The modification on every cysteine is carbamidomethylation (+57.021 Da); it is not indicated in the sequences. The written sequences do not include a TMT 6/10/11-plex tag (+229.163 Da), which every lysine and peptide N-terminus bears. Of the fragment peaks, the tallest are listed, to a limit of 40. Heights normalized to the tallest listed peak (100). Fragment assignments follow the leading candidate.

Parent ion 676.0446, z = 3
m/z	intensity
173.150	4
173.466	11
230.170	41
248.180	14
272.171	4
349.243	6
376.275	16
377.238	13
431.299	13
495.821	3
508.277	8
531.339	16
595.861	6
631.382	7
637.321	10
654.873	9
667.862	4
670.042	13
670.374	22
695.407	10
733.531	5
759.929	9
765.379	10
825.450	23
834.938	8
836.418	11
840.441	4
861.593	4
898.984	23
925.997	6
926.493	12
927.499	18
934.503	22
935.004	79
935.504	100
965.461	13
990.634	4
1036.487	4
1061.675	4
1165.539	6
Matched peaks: y(1)+ = 376.275, y(2)+ = 733.531, y(3)+ = 861.593, y(3)++ = 431.299, y(4)+ = 990.634, y(4)++ = 495.821, y(5)+ = 1061.675, y(5)++ = 531.339, y(6)++ = 595.861, y(7)++ = 631.382, y(8)++ = 695.407, y(9)++ = 759.929, y(10)++ = 825.450, b(1)+ = 377.238, b(2)+ = 508.277, b(3)+ = 637.321, b(4)+ = 765.379, b(5)+ = 836.418, b(6)+ = 965.461, b(7)+ = 1036.487, b(8)+ = 1165.539, a(1)+ = 349.243, prec-H2O+++ = 670.042, prec-NH3+++ = 670.374, tag ion = 230.170
Assignment: FMEQAEAEQKK, probability 99%
Mods: only the fixed ones; Elemental formula: C81[13C]12H151N18[15N]3O26S; Theoretical neutral mass: 2025.1173 Da; Explained intensity: 46%; Cleavages seen: 10 of 10; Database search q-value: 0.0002; Observed mass: 2025.112 Da; Order not fixed by the main ion series: none

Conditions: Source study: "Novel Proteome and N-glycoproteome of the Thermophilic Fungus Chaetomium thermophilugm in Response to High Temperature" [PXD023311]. The sample derives from Thermochaetoides thermophila. Enzymatic digestion was performed using trypsin. Mass spectrometer: Q Exactive Plus. Fragmentation method: HCD.